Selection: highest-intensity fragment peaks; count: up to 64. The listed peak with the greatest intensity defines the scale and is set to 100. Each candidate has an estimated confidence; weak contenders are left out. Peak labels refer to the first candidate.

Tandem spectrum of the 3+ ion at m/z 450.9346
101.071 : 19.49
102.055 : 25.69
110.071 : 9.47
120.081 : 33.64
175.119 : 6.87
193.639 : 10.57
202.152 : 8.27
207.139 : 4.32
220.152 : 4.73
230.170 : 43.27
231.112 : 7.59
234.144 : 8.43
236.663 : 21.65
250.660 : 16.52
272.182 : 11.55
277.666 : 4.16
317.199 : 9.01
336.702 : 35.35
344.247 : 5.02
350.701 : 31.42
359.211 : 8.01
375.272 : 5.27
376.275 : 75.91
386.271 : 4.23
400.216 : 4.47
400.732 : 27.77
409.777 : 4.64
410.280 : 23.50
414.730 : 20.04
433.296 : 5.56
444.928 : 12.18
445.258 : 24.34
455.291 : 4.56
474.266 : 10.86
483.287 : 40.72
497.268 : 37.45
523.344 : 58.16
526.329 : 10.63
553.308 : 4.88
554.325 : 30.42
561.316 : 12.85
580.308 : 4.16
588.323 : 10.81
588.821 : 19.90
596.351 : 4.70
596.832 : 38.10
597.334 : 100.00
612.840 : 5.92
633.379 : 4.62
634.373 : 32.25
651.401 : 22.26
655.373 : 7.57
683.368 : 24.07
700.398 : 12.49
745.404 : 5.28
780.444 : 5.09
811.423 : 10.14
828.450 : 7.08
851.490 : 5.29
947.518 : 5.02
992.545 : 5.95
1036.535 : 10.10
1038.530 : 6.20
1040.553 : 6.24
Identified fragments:
376.275 → y(1)+
523.344 → y(2)+
230.170 → cleaved tag
483.287 → b(2)-NH3+
120.081 → immonium F
634.373 → y(3)-NH3+
350.701 → b(4)++
554.325 → b(3)-NH3+
102.055 → immonium E
445.258 → prec-NH3+++
683.368 → b(4)-NH3+
651.401 → y(3)+
414.730 → b(5)++
101.071 → immonium Q
250.660 → b(2)++
700.398 → b(4)+
444.928 → prec-H2O+++
193.639 → b(1)++
811.423 → b(5)-NH3+
828.450 → b(5)+
780.444 → y(4)+
947.518 → y(6)-H2O+
386.271 → b(1)+
277.666 → b(3)-NH3++
Sequence: (tmt)-RNAEQFK(tmt)
P(correct): 99%
PTMs: a TMT 6/10/11-plex tag on the N-terminus and a TMT 6/10/11-plex tag on K7
Formula: C54[13C]8H101N15[15N]2O16
Calculated mass: 1349.7821 Da
Backbone bonds with an ion: 6 of 6
Precursor neutral mass: 1349.782 Da
Stretches of unproven order: none

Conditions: The sample under study is from Gallus gallus. Conditions of this sample: strain: specific-pathogen-free chicken; material: bursa of Fabricius; fraction: 5. The peptides result from digestion with trypsin. The mass spectrometer used was Q Exactive Plus, with HCD as the fragmentation method.